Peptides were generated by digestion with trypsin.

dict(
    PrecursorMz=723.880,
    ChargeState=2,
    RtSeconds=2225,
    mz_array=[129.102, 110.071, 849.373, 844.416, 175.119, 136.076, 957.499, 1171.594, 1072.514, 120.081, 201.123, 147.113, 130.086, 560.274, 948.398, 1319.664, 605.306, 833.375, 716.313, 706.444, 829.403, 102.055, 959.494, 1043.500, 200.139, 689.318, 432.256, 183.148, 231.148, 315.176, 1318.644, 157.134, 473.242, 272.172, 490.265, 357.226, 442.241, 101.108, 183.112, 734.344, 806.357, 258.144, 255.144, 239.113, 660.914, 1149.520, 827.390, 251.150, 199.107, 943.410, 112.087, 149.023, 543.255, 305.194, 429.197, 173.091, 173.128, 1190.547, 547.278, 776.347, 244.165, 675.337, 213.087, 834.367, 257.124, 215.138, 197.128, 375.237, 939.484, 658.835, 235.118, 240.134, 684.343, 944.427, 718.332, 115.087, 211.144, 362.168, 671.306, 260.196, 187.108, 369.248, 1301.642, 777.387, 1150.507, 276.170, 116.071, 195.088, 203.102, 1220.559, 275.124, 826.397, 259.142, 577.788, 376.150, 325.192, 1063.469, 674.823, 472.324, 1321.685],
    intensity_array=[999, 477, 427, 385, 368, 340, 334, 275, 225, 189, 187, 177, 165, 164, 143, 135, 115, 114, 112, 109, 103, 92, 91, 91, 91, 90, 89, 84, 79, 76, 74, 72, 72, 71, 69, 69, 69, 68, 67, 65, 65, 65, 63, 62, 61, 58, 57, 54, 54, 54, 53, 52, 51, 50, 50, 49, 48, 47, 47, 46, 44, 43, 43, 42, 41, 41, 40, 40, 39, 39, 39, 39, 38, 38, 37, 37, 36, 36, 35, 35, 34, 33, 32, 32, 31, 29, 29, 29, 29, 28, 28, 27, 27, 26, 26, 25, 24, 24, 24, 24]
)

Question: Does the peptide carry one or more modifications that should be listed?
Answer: No, none to report.

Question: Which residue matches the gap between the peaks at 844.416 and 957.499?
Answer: Here the gap is 113.083, a match for leucine or isoleucine (L/I) with its residue mass of 113.084.

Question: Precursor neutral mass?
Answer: A neutral mass of 1445.745 Da follows from (m/z − 1.00728) × 2.

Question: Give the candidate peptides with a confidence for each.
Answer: KFVDLPARDEEK
Est. probability: 99%

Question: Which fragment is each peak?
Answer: 129.102 (y1-H2O+); 844.416 (y7+); 957.499 (y8+); 1171.594 (b10+); 1072.514 (y9+); 120.081 (F immonium); 147.113 (y1+); 130.086 (y1-NH3+); 102.055 (E immonium); 1318.644 (y11+); 473.242 (b4-NH3+); 490.265 (b4+); 357.226 (b3-H2O+); 101.108 (a1+); 258.144 (y2-H2O+); 827.390 (y7-NH3+); 112.087 (R-NH3 immonium); 375.237 (b3+); 939.484 (y8-H2O+); 362.168 (internal FVD); 1301.642 (y11-NH3+); 276.170 (b2+); 826.397 (y7-H2O+); 259.142 (b2-NH3+); 577.788 (b10-NH3++)

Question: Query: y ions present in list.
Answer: y1, y7, y8, y9 and y11.

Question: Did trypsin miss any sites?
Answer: Missed cleavages: 2; C-terminal to K1 and R8.